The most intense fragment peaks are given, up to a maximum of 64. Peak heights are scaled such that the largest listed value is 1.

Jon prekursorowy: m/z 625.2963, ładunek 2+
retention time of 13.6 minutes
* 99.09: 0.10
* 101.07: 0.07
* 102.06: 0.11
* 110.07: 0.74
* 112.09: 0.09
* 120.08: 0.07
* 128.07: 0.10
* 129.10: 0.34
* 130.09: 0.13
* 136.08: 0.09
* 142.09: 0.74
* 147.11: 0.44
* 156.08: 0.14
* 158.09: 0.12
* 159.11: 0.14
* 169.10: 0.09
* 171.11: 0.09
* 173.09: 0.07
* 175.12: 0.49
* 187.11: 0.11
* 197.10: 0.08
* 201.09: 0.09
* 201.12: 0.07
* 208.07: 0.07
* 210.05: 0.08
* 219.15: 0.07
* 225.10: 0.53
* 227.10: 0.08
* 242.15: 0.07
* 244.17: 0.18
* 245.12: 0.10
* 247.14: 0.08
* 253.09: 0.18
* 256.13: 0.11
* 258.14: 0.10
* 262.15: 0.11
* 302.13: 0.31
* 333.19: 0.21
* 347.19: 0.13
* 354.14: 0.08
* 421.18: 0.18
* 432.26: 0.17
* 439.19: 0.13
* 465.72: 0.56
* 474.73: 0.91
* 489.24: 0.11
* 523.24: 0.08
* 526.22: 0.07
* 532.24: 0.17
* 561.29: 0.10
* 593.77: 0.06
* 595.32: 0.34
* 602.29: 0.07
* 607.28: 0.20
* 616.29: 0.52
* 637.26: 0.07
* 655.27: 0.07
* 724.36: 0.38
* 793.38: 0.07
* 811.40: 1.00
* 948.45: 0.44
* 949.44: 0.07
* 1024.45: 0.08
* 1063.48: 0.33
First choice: K[+58.0055]DHSEYVASR (confidence 75%); else something unlisted (confidence 25%)
Precursor neutral mass: 1248.578 Da
Fragment annotation: 102.06: imm E, 110.07: imm H, 112.09: imm R-NH3, 136.08: imm Y, 158.09: y1-NH3, 159.11: a1, 171.11: int VA, 175.12: y1, 197.10: int HS-CO, 225.10: int HS, 245.12: y2-NH3, 253.09: int DH, 258.14: int VAS, 262.15: y2, 302.13: b2, 333.19: y3, 354.14: int HSE, 421.18: b3-H2O, 432.26: y4, 439.19: b3, 465.72: y8-H2O++, 474.73: y8++, 523.24: y9-H2O++, 526.22: b4, 532.24: y9++, 595.32: y5, 616.29: precursor-H2O++, 637.26: b5-H2O, 655.27: b5, 724.36: y6, 793.38: y7-H2O, 811.40: y7, 948.45: y8, 1063.48: y9

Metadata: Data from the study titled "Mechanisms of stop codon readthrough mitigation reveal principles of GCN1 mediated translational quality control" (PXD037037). The study covers Caenorhabditis elegans and Homo sapiens. The protein sample was treated with trypsin for digestion. MS2 spectra: HCD, acquired on Q Exactive HF.